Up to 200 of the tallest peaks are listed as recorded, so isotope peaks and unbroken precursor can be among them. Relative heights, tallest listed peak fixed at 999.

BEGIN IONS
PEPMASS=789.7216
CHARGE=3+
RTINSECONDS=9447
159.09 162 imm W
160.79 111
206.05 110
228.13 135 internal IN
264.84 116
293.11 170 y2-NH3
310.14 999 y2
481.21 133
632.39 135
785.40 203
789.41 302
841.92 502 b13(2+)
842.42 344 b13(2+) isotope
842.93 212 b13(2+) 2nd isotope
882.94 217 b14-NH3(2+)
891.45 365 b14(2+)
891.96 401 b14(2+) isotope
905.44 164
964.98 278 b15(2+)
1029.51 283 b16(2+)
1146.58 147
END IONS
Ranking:
  RPEEK[+58.0055]ELLESWINVFEYQ - less likely
Observed mass: 2366.143 Da

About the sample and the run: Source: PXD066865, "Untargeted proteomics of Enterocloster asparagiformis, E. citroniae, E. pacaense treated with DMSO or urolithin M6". Experimental condition: material: cell lysate; treatment: vehicle (DMSO); time: 4 h. Cleaved with trypsin. Data were collected on Orbitrap Fusion.